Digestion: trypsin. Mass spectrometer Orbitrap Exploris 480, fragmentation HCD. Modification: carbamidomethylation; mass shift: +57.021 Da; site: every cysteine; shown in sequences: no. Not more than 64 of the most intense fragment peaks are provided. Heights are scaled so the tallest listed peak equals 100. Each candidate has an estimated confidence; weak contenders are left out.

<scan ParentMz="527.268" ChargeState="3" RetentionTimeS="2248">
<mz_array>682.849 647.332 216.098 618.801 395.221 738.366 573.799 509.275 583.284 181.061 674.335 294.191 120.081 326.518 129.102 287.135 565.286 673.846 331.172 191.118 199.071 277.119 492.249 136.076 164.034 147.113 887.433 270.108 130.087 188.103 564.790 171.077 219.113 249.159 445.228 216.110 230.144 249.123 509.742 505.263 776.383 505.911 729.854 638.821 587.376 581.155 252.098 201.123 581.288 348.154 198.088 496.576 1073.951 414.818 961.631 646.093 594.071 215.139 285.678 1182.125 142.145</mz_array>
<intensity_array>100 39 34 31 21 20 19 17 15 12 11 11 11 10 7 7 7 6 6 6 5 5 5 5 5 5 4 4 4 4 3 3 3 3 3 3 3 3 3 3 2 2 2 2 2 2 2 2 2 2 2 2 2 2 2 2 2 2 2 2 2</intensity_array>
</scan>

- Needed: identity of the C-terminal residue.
  Lysine (K).

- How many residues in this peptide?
  The peptide has 14 residues.

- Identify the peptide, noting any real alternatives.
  {"SQAFELDSDARRGK": "99%"}

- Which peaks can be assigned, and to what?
  682.849 y12++ | 647.332 y11++ | 216.098 b2 | 395.221 y7++ | 738.366 y13-NH3++ | 573.799 y10++ | 509.275 y9++ | 674.335 y12-NH3++ | 294.191 y5++ | 120.081 imm. F | 129.102 y1-H2O | 287.135 b3 | 565.286 y10-NH3++ | 673.846 y12-H2O++ | 191.118 internal-AF-CO | 199.071 b2-NH3 | 277.119 internal-FE | 147.113 y1 | 887.433 y8-NH3 | 270.108 b3-NH3 | 130.087 y1-NH3 | 188.103 a2 | 564.790 y10-H2O++ | 219.113 internal-AF | 249.123 internal-FE-CO | 638.821 y11-NH3++ | 587.376 y5 | 348.154 internal-AFE | 198.088 b2-H2O | 285.678 y5-NH3++

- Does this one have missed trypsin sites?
  After R11 and R12; 2 in total.

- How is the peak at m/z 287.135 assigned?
  m/z 287.135 corresponds to b3, i.e. the first 3 residues (SQA), charge 1+.

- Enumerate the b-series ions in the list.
  b2 and b3.